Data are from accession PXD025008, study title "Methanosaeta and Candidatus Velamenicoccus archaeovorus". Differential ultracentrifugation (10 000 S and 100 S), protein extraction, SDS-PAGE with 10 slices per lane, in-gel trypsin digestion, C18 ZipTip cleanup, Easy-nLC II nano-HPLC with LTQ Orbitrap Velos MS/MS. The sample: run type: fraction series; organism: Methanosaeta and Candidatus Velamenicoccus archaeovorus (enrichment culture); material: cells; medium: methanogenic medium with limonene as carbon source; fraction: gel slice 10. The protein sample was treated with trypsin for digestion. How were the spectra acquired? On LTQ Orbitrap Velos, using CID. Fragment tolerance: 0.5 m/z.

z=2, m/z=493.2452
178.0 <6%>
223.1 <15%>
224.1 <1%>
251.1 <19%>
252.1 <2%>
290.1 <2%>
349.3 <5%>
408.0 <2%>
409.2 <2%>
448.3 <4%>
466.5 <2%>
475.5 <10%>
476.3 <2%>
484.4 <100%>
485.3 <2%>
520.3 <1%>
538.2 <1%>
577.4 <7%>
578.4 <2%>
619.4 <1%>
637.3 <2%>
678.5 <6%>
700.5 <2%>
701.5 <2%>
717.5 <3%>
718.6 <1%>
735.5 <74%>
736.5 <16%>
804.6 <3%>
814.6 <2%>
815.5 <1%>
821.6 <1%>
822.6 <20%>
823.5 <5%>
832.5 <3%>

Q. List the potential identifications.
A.
1) YSGTEVTTK - secure

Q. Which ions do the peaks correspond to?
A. 223.1 [a2], 251.1 [b2], 290.1 [b3-H2O], 349.3 [y3], 409.2 [b4], 448.3 [y4], 484.4 [p-H2O 2+], 577.4 [y5], 578.4 [y5 M+1], 637.3 [b6], 678.5 [y6], 717.5 [y7-H2O], 718.6 [y7-H2O M+1], 735.5 [y7], 736.5 [y7 M+1], 804.6 [y8-H2O], 822.6 [y8], 823.5 [y8 M+1]

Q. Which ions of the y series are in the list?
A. y3, y4, y5, y6, y7 and y8.

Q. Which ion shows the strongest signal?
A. That's p-H2O 2+ at m/z 484.4, in other words the whole peptide after loss of water.

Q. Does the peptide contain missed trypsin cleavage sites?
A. No.

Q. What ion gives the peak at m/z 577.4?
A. The ion y5 accounts for m/z 577.4: the last 5 residues (EVTTK), charge 1+.